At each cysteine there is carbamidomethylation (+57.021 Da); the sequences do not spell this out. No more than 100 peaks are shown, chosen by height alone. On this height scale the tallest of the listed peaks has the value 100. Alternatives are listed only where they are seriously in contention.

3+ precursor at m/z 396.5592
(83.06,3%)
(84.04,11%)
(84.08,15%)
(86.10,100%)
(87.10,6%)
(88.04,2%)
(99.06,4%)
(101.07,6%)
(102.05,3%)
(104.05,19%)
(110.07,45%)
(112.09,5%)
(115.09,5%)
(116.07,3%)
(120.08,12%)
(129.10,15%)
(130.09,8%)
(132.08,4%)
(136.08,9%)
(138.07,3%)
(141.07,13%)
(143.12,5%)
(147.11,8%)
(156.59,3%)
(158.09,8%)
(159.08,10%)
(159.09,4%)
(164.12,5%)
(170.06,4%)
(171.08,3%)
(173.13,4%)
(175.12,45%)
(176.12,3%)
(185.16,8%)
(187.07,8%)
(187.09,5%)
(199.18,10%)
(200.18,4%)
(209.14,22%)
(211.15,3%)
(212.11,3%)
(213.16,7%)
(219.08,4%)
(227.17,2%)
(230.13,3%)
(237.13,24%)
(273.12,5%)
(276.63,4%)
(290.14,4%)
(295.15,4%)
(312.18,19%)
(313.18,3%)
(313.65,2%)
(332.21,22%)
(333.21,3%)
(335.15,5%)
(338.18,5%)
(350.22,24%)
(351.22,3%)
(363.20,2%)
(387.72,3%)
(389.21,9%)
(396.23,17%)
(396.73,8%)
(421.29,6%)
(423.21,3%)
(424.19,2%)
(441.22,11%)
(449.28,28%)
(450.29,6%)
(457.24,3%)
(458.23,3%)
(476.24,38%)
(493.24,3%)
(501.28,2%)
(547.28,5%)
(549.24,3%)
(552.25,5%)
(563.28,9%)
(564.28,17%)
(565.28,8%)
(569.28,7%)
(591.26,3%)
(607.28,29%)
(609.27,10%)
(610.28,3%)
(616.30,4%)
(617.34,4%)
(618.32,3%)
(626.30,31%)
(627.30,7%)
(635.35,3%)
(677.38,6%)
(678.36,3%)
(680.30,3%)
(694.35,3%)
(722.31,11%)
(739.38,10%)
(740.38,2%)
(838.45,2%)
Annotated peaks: 175.12: y1 | 312.18: y2 | 156.59: y2^2 | 441.22: y3 | 569.28: y4 | 626.30: y5 | 313.65: y5^2 | 739.38: y6 | 838.45: y7 | 237.13: b2 | 350.22: b3 | 449.28: b4 | 158.09: y1-NH3 | 295.15: y2-NH3 | 423.21: y3-H2O | 424.19: y3-NH3 | 212.11: y3-H2O^2 | 552.25: y4-NH3 | 276.63: y4-NH3^2 | 609.27: y5-NH3 | 332.21: b3-H2O | 209.14: a2 | 421.29: a4 | 185.16: int. VL-CO | 213.16: int. VL | 84.04: immonium E-H2O | 86.10: immonium L/I | 101.07: immonium Q | 102.05: immonium E | 110.07: immonium H | 112.09: immonium R-NH3 | 87.10: immonium L/I isotope | 176.12: y1 isotope | 313.18: y2 isotope | 333.21: b3-H2O isotope | 351.22: b3 isotope | 450.29: b4 isotope | 610.28: y5-NH3 isotope | 627.30: y5 isotope | 740.38: y6 isotope
Sequence: HVLVIGQEHR
Confidence: very high, 99%
Modifications: none
Chemical formula: C52H86N18O14
Matched intensity: 56%
Bond coverage: 8 of 9
Neutral mass: 1186.656 Da

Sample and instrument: The sample was obtained from Mytilus edulis. The sample: material: digestive gland mitochondria; extract: phosphoprotein enrichment; treatment: hypoxia-reoxygenation (10 min anoxia, 15 min reoxygenation). Protease used: trypsin. Measurements were performed with Q Exactive as the instrument.